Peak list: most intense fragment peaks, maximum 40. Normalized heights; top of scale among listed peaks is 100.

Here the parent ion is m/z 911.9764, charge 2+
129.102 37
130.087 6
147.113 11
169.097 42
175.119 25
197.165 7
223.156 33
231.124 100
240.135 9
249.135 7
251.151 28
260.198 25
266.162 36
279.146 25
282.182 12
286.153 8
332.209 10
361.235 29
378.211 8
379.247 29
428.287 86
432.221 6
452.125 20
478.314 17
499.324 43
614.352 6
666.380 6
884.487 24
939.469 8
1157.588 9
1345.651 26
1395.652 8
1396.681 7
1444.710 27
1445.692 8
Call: KHIVGMTGDGVNDAPALK
Estimated probability: 99%
PTMs: none
Calculated monoisotopic mass: 1821.9407 Da
Error: -1.4 ppm
Cleavages seen: 10 of 17
Precursor neutral mass: 1821.938 Da
Residues the ladder does not order: K1-H2, G5-M6, T7-D9, G10-N12, P15-A16
Assignments:
129.102 37 y1-H2O+
130.087 6 y1-NH3+
147.113 11 y1+
169.097 42 AP internal
175.119 25 none
197.165 7 none
223.156 33 HI-CO internal
231.124 100 none
240.135 9 APA internal
249.135 7 b2-NH3+
251.151 28 HI internal
260.198 25 y2+
266.162 36 b2+
279.146 25 none
282.182 12 PAL internal
286.153 8 none
332.209 10 none
361.235 29 b3-H2O+
378.211 8 none
379.247 29 b3+
428.287 86 y4+
432.221 6 none
452.125 20 none
478.314 17 b4+
499.324 43 y5+
614.352 6 y6+
666.380 6 b6+
884.487 24 y9+
939.469 8 b9+
1157.588 9 y12+
1345.651 26 y14+
1395.652 8 none
1396.681 7 none
1444.710 27 y15+
1445.692 8 none

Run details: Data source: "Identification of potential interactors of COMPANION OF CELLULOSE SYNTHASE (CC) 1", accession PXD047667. The sample derives from Arabidopsis thaliana. Recorded for this sample: material: seedlings; time: 10 days growth; medium: liquid half-strength Murashige and Skoog with 1% sucrose; extract: microsomal fraction, anti-GFP immunoprecipitation. Digestion of the proteins employed trypsin. Setup: Q Exactive HF, HCD.